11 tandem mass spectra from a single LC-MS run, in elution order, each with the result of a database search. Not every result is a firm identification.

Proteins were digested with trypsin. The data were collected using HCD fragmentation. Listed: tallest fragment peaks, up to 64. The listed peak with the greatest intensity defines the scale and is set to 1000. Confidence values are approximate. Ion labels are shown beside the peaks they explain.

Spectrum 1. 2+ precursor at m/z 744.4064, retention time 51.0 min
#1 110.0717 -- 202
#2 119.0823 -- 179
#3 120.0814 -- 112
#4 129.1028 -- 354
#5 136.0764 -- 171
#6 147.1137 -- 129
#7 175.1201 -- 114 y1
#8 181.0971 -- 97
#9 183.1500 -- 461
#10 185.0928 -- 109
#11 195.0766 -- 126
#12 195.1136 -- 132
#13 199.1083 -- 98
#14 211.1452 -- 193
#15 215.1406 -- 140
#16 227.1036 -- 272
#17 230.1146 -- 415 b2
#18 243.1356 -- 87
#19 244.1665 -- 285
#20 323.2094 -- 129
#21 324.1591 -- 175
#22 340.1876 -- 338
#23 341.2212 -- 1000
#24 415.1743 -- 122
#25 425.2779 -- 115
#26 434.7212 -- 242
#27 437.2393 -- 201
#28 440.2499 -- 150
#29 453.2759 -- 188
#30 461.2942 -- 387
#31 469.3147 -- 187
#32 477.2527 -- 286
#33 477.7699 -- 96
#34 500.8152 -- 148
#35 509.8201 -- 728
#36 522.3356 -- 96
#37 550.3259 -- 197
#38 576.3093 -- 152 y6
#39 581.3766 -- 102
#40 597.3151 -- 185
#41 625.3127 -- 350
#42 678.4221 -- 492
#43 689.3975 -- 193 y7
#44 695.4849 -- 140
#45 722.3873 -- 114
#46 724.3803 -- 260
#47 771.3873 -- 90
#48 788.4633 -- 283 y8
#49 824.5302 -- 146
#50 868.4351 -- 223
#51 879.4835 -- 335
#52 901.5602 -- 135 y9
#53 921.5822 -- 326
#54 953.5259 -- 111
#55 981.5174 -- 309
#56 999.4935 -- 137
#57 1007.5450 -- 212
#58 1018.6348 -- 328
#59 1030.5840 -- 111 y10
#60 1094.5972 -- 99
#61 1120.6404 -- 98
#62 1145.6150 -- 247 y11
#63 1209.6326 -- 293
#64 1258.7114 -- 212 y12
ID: TQIDEIVLVGGSTR (confidence 90%)
Modified residues: none | Elemental formula: C63H110N18O23 | Theoretical neutral mass: 1486.7991 Da | Share of listed intensity explained: 13% | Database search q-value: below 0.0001

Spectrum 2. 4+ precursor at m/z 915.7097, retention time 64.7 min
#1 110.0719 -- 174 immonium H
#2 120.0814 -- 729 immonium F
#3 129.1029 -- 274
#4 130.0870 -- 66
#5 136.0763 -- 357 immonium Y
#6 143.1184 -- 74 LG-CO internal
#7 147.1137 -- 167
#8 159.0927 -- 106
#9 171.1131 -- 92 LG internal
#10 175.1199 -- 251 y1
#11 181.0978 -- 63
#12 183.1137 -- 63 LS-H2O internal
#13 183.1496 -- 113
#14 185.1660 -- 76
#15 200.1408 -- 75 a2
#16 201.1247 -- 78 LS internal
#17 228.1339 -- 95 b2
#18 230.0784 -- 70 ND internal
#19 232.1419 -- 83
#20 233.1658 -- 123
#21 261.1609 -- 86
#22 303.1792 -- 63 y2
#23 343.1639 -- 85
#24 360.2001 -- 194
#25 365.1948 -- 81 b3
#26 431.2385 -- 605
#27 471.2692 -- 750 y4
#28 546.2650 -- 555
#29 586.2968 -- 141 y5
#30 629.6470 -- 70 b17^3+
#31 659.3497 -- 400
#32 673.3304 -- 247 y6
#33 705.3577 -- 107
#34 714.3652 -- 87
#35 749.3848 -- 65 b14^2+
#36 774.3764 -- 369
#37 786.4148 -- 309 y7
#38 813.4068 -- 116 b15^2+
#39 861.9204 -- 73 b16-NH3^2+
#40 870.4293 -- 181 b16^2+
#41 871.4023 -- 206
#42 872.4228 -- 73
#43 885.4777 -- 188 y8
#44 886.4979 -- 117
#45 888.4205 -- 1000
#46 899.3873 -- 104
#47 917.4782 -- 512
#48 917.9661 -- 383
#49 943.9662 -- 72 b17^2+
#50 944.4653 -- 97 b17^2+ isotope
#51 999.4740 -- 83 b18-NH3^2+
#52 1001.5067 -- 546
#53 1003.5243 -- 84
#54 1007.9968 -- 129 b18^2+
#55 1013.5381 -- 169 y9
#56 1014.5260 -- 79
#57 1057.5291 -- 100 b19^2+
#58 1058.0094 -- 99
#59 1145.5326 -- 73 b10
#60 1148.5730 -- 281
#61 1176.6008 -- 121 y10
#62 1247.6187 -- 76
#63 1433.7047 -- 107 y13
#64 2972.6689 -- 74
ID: QVHPDKNPNDPLAAQNFQVLGEAYQVLSDPAQR (confidence 99%)
Modified residues: none | Elemental formula: C160H247N47O52 | Theoretical neutral mass: 3658.8128 Da | Share of listed intensity explained: 42% | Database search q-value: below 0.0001

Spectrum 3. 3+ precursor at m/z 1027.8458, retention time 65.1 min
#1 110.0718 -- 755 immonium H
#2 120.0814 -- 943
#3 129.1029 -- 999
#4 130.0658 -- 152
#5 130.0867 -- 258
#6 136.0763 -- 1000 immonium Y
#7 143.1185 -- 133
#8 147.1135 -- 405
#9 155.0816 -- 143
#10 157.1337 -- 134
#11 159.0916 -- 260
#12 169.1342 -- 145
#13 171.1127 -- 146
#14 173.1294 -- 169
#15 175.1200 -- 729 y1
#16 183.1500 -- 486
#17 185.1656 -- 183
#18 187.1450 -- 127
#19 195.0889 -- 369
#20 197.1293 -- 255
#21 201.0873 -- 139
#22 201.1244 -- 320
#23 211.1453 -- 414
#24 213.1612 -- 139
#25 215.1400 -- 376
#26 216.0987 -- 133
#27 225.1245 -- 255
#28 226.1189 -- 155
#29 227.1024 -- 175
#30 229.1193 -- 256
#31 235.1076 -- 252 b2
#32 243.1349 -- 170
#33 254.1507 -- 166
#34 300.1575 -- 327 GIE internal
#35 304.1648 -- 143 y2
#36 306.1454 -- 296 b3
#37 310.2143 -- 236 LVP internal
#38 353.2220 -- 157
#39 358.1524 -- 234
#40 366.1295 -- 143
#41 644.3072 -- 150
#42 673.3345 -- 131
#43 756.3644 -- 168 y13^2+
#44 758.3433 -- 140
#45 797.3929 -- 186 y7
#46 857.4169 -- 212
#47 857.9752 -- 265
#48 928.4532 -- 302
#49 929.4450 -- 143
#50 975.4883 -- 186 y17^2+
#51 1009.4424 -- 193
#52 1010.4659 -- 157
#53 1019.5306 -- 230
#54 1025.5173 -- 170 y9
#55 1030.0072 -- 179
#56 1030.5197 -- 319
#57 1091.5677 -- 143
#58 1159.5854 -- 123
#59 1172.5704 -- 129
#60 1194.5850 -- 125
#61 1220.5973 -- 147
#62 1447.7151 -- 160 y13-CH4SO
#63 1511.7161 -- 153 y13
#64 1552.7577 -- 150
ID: YAAISQDNGLVPIVEPEIM[Oxidation]LDGEHGIER (confidence 90%)
Modified residues: oxidation on M19 | Elemental formula: C134H213N35O46S | Theoretical neutral mass: 3080.5125 Da | Share of listed intensity explained: 29% | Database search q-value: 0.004

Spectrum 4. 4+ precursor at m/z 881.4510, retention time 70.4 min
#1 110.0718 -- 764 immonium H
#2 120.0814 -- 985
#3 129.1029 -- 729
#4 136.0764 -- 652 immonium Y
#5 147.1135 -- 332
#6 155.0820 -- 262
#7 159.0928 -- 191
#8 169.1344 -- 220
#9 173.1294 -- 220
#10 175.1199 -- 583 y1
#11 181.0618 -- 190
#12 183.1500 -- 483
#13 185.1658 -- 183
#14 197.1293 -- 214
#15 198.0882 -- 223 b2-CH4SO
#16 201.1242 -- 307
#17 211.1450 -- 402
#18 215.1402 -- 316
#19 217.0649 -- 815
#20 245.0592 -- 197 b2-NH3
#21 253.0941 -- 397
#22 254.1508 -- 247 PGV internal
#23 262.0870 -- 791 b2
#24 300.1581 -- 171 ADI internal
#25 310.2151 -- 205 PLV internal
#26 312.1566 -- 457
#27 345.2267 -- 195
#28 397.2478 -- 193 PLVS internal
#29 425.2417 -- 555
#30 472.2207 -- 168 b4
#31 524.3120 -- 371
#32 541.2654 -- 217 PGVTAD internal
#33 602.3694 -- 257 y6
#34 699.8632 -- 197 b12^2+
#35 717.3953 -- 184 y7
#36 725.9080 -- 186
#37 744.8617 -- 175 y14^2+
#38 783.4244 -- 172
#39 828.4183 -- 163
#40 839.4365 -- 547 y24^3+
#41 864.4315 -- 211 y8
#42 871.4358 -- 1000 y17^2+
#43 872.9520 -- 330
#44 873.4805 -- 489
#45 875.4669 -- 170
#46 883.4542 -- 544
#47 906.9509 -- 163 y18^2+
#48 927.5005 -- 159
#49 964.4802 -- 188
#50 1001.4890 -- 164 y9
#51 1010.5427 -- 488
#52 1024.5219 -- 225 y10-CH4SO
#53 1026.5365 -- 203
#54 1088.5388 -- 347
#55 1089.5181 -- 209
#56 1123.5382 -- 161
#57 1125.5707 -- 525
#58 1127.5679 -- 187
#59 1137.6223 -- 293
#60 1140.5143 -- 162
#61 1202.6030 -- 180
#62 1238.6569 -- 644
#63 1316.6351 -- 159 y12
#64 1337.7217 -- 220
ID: M[Oxidation]NPLVSVLHLYDVVNAPGVTADISHM[Oxidation]DTGAVVR (confidence 90%)
Modified residues: oxidation on M1 and oxidation on M26 | Elemental formula: C153H248N42O49S2 | Theoretical neutral mass: 3521.7647 Da | Share of listed intensity explained: 36% | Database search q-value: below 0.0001

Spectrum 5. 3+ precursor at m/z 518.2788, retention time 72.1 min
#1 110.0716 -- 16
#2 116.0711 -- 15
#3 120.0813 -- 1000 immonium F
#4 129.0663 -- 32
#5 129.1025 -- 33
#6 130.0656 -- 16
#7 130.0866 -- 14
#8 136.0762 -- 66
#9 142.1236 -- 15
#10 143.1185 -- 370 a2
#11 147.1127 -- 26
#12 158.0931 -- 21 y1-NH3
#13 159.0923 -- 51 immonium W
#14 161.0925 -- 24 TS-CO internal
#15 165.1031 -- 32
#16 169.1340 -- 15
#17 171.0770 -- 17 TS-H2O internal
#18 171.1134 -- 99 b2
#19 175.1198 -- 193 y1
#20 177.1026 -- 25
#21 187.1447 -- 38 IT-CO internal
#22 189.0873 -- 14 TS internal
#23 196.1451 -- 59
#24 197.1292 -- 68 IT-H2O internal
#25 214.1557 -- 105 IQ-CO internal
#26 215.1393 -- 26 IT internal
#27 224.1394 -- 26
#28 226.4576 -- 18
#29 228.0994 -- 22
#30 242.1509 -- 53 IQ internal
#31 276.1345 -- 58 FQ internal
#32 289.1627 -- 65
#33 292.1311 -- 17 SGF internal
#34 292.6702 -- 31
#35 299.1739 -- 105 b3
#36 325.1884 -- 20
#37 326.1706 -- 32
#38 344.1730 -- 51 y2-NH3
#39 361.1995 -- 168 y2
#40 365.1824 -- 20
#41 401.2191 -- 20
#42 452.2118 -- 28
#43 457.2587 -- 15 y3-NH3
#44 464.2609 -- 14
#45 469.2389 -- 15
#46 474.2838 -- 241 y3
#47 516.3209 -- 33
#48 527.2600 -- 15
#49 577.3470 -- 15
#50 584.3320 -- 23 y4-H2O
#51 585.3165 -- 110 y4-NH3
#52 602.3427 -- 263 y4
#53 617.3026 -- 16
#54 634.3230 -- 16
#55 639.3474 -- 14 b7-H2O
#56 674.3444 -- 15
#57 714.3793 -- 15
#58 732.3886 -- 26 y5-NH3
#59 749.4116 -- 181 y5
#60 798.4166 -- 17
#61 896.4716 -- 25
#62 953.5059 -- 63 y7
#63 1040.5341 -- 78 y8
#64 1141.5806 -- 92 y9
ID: GIQITSGFFQLWR (confidence 50%); or GIQITSGFFQIWR (confidence 50%)
The I/L forms fit the peaks equally well.

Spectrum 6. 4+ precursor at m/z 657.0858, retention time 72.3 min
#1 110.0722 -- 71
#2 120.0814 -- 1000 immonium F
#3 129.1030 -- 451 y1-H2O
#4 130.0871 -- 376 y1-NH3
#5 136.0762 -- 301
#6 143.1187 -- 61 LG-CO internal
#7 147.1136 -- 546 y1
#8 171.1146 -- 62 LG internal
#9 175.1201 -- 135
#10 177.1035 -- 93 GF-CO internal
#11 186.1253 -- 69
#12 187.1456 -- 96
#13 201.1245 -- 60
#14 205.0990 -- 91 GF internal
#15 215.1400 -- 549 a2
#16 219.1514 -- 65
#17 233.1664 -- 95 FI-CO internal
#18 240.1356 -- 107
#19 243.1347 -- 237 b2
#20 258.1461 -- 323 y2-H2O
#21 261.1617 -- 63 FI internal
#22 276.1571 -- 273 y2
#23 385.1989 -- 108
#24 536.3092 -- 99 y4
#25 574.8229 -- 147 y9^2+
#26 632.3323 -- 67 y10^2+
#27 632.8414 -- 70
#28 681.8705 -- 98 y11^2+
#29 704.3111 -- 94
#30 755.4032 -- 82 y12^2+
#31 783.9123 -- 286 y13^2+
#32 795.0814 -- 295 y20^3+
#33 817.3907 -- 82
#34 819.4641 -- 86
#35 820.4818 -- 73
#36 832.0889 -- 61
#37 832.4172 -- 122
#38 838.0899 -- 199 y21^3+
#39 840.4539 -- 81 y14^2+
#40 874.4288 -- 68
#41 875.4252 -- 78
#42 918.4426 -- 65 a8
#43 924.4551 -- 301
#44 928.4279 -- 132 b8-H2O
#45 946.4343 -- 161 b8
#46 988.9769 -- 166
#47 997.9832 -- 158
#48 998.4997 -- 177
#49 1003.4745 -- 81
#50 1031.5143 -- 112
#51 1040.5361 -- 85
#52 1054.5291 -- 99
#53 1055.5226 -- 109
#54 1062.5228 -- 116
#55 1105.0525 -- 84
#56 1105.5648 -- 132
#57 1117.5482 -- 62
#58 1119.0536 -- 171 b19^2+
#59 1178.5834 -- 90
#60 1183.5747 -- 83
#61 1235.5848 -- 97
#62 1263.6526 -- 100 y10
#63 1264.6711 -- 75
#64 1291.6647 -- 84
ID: LEGEREMTLGFVDLLRDDFIEK (confidence 99%)
Modified residues: none | Elemental formula: C116H185N29O38S | Theoretical neutral mass: 2624.3156 Da | Share of listed intensity explained: 62% | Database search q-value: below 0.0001

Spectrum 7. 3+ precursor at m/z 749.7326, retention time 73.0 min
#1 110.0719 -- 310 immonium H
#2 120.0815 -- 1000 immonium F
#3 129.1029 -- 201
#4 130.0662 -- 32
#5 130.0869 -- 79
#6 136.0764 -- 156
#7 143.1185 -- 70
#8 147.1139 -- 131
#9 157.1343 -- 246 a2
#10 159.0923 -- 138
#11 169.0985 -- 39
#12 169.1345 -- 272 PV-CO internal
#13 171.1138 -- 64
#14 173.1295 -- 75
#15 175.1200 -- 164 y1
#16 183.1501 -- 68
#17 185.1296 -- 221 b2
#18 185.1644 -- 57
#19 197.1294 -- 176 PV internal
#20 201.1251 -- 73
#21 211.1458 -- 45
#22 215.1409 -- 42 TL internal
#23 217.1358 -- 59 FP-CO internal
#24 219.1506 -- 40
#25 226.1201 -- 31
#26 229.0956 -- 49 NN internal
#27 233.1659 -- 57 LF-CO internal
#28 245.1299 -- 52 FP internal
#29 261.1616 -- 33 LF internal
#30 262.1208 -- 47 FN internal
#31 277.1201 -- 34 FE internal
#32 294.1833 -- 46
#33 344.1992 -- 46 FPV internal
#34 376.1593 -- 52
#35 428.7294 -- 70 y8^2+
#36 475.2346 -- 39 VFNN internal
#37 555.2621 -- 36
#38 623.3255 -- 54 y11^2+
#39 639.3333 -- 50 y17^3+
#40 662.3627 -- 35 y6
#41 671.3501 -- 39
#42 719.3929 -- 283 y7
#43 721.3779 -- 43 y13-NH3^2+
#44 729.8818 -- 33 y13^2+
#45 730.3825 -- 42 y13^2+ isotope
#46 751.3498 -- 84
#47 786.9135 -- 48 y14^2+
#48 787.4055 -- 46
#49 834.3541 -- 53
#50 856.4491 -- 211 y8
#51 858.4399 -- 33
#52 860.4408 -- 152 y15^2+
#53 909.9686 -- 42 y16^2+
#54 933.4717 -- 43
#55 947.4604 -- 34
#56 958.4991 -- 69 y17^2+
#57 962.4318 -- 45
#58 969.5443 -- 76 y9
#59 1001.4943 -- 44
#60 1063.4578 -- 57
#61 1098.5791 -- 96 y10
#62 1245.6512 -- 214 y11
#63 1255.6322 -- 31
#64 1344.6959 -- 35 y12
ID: ALFPVFNNVFELHGATLMAR (confidence 99%)
Modified residues: none | Elemental formula: C105H159N27O26S | Theoretical neutral mass: 2246.1670 Da | Share of listed intensity explained: 69% | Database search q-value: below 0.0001

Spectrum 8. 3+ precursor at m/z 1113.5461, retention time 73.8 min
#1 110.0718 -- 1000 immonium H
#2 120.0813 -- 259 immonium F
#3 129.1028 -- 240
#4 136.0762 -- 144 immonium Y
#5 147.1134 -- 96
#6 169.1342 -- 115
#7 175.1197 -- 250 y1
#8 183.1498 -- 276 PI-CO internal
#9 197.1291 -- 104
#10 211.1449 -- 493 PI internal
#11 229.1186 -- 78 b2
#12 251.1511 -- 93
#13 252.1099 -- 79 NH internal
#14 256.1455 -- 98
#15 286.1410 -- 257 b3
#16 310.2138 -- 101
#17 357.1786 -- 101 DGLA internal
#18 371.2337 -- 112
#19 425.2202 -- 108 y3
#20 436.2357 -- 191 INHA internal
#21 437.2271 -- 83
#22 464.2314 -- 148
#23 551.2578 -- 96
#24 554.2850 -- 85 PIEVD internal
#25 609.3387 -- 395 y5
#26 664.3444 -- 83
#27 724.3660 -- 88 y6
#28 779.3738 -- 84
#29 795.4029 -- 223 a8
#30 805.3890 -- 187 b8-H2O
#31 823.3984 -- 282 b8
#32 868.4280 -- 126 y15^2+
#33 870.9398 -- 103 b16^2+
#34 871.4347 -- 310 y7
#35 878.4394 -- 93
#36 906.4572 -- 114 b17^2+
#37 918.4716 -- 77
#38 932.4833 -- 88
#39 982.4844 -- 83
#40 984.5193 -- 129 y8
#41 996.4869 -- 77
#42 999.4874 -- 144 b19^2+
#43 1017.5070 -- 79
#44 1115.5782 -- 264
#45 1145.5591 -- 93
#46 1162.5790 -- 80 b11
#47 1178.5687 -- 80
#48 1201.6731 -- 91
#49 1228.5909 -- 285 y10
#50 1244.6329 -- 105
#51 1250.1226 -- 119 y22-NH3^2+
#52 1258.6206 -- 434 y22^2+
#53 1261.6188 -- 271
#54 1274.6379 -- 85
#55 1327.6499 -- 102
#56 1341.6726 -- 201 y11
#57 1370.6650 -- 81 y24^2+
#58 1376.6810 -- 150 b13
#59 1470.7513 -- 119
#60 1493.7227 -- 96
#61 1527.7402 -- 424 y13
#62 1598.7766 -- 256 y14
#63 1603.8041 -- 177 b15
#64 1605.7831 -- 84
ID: LDGLAESHPIEVDINHAGEIDEIFDAISYR (confidence 99%)
Modified residues: none | Elemental formula: C147H224N38O51 | Theoretical neutral mass: 3337.6103 Da | Share of listed intensity explained: 70% | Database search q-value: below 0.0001

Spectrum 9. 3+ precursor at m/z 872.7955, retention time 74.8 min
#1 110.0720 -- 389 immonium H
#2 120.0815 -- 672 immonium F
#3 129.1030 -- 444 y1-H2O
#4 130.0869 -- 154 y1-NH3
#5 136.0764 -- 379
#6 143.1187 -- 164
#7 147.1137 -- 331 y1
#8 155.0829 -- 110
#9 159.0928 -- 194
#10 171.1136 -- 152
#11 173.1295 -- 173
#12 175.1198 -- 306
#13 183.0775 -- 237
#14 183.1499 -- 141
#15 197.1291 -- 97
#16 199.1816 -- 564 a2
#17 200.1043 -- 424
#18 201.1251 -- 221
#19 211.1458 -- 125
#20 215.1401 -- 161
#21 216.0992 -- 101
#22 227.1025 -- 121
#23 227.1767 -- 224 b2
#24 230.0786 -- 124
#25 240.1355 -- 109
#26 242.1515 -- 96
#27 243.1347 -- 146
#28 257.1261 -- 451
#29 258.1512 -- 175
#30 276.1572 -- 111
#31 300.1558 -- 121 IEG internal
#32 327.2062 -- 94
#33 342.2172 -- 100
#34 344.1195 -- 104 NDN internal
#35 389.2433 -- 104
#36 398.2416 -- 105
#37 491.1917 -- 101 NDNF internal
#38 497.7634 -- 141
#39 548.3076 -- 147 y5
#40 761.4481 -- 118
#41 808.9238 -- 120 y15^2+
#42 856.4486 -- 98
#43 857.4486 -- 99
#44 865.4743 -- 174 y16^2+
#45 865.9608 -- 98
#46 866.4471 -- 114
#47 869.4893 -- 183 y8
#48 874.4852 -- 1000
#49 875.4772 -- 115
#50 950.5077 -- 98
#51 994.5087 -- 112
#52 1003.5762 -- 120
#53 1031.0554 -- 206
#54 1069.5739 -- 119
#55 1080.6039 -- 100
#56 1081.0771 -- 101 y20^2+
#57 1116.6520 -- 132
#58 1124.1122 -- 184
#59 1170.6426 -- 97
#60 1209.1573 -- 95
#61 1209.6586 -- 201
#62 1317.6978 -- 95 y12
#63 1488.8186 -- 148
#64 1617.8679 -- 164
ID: IINDNFGIIEGLM[Oxidation]TTVHAITATQK (confidence 90%)
Modified residues: oxidation on M13 | Elemental formula: C115H190N30O37S | Theoretical neutral mass: 2615.3629 Da | Share of listed intensity explained: 32% | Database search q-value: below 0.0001

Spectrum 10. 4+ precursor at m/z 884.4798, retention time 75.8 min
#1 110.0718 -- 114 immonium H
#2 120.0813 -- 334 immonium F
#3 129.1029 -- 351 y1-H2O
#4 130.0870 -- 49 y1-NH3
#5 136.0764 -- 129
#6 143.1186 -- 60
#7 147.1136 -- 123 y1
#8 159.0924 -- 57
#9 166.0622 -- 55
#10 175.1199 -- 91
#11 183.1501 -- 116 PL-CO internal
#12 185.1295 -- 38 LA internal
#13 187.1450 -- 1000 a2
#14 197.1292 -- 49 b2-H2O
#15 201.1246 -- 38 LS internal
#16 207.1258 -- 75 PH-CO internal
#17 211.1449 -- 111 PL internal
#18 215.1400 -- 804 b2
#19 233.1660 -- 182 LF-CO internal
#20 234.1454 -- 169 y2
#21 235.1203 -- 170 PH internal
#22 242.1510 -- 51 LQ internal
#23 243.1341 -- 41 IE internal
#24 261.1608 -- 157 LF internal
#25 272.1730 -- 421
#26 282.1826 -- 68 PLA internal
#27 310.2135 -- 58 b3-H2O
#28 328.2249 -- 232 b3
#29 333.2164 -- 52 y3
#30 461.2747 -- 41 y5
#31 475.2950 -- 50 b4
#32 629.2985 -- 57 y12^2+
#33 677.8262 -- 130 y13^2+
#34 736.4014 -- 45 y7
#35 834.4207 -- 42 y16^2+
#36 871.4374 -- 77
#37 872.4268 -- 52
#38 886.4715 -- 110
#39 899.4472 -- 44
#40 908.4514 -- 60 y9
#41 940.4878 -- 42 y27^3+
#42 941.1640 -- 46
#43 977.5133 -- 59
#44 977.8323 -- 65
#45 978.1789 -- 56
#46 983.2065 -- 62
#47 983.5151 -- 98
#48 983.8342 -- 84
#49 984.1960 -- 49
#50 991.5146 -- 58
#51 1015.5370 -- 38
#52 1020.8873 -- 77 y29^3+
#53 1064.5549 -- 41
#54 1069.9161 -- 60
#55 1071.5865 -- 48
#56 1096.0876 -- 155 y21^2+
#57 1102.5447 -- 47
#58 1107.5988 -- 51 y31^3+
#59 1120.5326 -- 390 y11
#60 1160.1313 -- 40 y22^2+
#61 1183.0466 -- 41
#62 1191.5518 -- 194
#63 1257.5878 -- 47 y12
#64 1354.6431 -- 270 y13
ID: TLLFLQDNGTLKPLAIELSLPHPDGDQFGAVSK (confidence 99%)
Modified residues: none | Elemental formula: C161H256N40O49 | Theoretical neutral mass: 3533.8770 Da | Share of listed intensity explained: 73% | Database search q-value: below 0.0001

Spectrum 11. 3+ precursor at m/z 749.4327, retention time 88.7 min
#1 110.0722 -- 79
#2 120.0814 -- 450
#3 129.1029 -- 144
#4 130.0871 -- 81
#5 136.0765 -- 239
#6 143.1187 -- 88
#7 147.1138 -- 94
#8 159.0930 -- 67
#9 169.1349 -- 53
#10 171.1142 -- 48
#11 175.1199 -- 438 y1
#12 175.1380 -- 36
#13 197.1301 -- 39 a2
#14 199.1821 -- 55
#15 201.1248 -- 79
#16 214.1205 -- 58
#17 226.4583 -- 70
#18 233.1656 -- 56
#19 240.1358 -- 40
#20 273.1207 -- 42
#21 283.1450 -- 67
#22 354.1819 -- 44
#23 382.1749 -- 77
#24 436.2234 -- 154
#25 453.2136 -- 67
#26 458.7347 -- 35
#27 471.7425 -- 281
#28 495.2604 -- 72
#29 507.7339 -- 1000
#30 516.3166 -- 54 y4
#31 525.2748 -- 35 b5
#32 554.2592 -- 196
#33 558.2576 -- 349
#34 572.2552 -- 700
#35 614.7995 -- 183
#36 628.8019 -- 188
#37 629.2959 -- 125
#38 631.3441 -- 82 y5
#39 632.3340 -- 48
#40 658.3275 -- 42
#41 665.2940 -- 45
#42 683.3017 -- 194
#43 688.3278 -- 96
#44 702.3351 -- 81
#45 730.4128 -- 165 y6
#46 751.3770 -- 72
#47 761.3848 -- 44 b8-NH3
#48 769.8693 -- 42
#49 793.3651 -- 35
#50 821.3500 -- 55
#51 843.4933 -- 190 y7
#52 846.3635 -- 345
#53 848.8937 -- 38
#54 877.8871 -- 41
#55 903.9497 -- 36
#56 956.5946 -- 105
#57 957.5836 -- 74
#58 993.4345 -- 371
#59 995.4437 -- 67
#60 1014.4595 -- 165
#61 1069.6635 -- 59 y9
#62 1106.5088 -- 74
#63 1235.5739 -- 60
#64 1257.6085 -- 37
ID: [Gln->pyro-Glu]-QIVNSGPVIASQLLLVDEVIR (confidence 90%)
Modified residues: cyclisation to pyroglutamate on the N-terminus | Elemental formula: C101H172N26O31 | Theoretical neutral mass: 2245.2682 Da | Share of listed intensity explained: 13% | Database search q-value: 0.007